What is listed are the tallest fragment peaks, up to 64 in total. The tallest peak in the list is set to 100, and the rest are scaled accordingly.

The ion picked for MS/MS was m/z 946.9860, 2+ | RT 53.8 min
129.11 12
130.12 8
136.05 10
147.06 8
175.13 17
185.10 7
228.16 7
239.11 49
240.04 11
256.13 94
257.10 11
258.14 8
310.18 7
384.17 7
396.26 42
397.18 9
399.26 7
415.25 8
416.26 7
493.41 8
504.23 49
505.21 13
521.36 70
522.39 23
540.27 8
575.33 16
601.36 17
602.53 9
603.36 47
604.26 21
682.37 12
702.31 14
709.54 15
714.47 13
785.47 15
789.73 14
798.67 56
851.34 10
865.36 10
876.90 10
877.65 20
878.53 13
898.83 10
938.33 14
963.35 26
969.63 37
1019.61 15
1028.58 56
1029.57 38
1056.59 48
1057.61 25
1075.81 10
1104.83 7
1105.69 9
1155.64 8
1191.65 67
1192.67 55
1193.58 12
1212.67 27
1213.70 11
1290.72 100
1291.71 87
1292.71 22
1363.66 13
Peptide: VRPC[+47.9847]VVYGGAEIGQQIR
Chance of being right: 0.85
Monoisotopic mass: 1891.9574 Da | Precursor mass error: +0.0 ppm | Explained intensity: 54% | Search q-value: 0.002 | Protein's organism: Mus musculus | Order taken from the database: V1-R2, P3-C4, G8-E11, G13-Q14, Q15-I16
Assigned peaks: 136.05 immonium Y; 175.13 y1; 228.16 a2; 239.11 b2-17; 256.13 b2; 399.26 y3-17; 416.26 y3; 504.23 b4; 505.21 b4+i; 575.33 a5; 601.36 y5; 603.36 b5; 604.26 b5+i; 702.31 b6; 714.47 y6; 865.36 b7; 938.33 prec-18^2; 1028.58 y10; 1029.57 y10+i; 1191.65 y11; 1192.67 y11+i; 1290.72 y12; 1291.71 y12+i

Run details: The sample was sourced from Mus musculus. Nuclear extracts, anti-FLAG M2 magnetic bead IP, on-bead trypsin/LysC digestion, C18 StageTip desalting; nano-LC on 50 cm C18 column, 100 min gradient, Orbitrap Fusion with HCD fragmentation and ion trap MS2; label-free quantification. Sample details: strain: TX1072 female embryonic stem cell line or derived clone; material: embryonic stem cell nuclear extract; extract: anti-FLAG immunoprecipitation, on-bead digest. The digesting enzyme was trypsin. Which instrument and fragmentation? Orbitrap Fusion and HCD. Fragment tolerance: 0.5 m/z.